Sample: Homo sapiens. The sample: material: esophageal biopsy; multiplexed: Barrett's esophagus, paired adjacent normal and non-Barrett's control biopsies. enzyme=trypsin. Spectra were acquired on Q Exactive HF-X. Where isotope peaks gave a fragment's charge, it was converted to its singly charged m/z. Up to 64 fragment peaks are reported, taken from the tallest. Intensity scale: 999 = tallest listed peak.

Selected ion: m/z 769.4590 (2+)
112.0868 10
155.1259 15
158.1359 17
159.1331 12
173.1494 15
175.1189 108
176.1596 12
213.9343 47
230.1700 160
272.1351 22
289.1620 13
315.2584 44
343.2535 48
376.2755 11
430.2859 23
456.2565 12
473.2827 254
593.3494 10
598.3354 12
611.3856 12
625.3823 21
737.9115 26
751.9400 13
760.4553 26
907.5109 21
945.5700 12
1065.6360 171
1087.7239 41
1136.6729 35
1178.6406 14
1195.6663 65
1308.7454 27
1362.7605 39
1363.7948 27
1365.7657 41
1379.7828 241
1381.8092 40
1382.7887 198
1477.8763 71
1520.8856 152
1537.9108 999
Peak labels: 112.0868 immonium R-NH3 | 175.1189 y1 | 230.1700 whole tag | 272.1351 y2-NH3 | 289.1620 y2 | 315.2584 a1 | 343.2535 b1 | 430.2859 b2 | 456.2565 y4-NH3 | 473.2827 y4 | 593.3494 b3 | 598.3354 y8^2 | 625.3823 b7^2 | 760.4553 parent-H2O^2 | 945.5700 y6 | 1065.6360 b5 | 1136.6729 b6 | 1178.6406 y8-NH3 | 1195.6663 y8 | 1363.7948 b8 | 1537.9108 parent
First choice: (tmt)-ISYK(tmt)DAINR
Match confidence: 99%
Chemical formula: C63[13C]8H118N16[15N]2O19
Calculated monoisotopic mass: 1536.9030 Da
Precursor error: +0.3 ppm
Bonds covered: 7 of 8
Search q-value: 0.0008
Protein match: Desmoplakin (DSP, P15924)
Protein positions: 2783-2791
Organism: Homo sapiens